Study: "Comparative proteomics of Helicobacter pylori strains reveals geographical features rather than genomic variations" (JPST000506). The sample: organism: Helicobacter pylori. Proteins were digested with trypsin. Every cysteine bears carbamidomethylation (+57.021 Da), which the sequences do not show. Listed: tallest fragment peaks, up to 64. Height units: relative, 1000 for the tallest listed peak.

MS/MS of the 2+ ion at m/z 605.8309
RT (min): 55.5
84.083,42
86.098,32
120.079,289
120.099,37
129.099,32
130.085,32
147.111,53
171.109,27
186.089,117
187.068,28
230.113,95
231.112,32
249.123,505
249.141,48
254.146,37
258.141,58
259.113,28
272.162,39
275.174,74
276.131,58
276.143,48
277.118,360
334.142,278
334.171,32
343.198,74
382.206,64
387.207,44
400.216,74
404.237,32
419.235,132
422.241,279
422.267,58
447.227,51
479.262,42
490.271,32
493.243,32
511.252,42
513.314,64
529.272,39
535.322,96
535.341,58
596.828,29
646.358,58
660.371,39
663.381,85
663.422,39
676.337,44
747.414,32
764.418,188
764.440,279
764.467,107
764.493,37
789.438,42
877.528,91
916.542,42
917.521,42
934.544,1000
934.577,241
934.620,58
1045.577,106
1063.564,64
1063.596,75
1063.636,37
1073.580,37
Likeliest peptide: FEGLTQIFQK (99%)
Calculated monoisotopic mass: 1209.6394 Da
Backbone bonds with an ion: 9 of 9
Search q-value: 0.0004
Order taken from the database: none
Identified fragments:
- 86.098: immonium L/I
- 120.079: immonium F
- 130.085: y1-NH3
- 147.111: y1
- 230.113: int TQ
- 249.123: a2
- 258.141: y2-NH3
- 259.113: b2-H2O
- 272.162: int GLT
- 275.174: y2
- 277.118: b2
- 334.142: b3
- 343.198: int LTQ
- 419.235: a4
- 422.241: y3
- 447.227: b4
- 490.271: int TQIF
- 535.322: y4
- 596.828: prec-H2O++
- 646.358: y5-NH3
- 663.381: y5
- 676.337: b6
- 747.414: y6-NH3
- 764.440: y6
- 877.528: y7
- 916.542: y8-H2O
- 917.521: y8-NH3
- 934.544: y8
- 1045.577: y9-H2O
- 1063.564: y9